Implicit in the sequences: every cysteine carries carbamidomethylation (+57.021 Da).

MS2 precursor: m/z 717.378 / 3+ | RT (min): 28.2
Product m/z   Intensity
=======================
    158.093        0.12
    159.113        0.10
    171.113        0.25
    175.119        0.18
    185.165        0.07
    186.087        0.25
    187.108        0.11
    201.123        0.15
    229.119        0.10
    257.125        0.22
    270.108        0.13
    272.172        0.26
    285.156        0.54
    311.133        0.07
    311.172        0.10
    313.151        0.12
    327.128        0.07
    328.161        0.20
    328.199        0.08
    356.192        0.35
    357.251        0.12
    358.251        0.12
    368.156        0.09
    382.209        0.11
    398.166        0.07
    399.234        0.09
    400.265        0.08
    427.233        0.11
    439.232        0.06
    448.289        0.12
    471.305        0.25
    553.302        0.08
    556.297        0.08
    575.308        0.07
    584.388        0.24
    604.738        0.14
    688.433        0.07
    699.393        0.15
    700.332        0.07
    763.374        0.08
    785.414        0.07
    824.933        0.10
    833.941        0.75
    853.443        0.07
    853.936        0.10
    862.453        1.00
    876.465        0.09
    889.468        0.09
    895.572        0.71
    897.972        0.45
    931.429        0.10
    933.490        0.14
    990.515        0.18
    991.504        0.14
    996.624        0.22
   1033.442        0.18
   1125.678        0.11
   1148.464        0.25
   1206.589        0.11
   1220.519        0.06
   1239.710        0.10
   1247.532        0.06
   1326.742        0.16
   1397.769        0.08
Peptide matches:
1. AVNAAGPGDASNETPTIIAKPR: very strong, 99%
Formula: C91H152N28O32
Explained intensity: 70%
Cleavages seen: 16 of 21
Protein: non-specific serine/threonine protein kinase (PSYICH_LOCUS4557, A0A9P0CR31)
Protein's organism: Psylliodes chrysocephalus
Neutral mass: 2149.112 Da
Order not shown by the fragments: A1-V2, G8-D9, N12-E13, P15-I17
Fragment annotation:
158.093  y1-NH3
171.113  b2
175.119  y1
186.087  int(NA)
257.125  int(NAA)
270.108  int(PGD)
272.172  y2
285.156  b3
327.128  int(GPGD)
328.199  a4
356.192  b4
399.234  a5
400.265  y3
427.233  b5
448.289  y8²⁺
471.305  y4
584.388  y5
699.393  y13²⁺
785.414  y15²⁺
824.933  y16-H2O²⁺
833.941  y16²⁺
853.443  y17-H2O²⁺
853.936  y17-NH3²⁺
862.453  y17²⁺
889.468  y18-NH3²⁺
895.572  y8
897.972  y18²⁺
933.490  y19²⁺
990.515  y20²⁺
996.624  y9
1239.710  y11
1326.742  y12
1397.769  y13

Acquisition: The biological source of the sample is Psylliodes chrysocephalus. Conditions of this sample: material: whole body, adult females (pool of 4). Digestion was done with trypsin. Fragmentation: HCD; instrument: Q Exactive.